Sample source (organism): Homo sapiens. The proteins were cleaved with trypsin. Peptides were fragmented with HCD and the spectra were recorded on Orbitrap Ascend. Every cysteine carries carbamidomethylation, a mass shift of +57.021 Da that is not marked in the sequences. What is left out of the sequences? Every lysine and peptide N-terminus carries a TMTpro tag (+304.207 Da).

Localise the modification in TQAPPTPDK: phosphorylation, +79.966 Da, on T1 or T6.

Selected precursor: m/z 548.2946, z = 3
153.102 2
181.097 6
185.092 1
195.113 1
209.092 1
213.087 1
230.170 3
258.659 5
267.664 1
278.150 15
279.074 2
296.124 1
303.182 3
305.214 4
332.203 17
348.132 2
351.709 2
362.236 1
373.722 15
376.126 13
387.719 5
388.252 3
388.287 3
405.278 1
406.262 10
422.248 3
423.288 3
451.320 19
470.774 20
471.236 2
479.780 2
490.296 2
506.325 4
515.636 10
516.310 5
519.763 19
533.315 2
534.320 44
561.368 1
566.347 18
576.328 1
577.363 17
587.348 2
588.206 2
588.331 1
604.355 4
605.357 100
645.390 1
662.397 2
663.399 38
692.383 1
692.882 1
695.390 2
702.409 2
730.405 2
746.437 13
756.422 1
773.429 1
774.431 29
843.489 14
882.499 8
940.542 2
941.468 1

Fits T6, not T1: y6++ at 519.763, b2 at 534.320 and b3 at 605.357. Answer: T6 (TQAPPT[+79.9663]PDK).

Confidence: secure, 99%
Fragment annotation: 185.092 PD-CO internal; 195.113 PP internal; 213.087 PD internal; 279.074 PT[+79.9663] internal; 305.214 intact tag; 332.203 y3++; 373.722 y4-H3PO4++; 376.126 PPT[+79.9663] internal; 406.262 b1; 422.248 y5-H3PO4++; 451.320 y1; 470.774 y6-H3PO4++; 471.236 y5++; 506.325 a2; 515.636 precursor-H3PO4+++; 516.310 b2-H2O; 519.763 y6++; 534.320 b2; 566.347 y2; 577.363 a3; 587.348 b3-H2O; 588.206 PPT[+79.9663]PD internal; 588.331 b3-NH3; 605.357 b3; 645.390 y3-H2O; 663.399 y3; 702.409 b4; 746.437 y4-H3PO4; 843.489 y5-H3PO4; 882.499 b6-H3PO4; 940.542 y6-H3PO4; 941.468 y5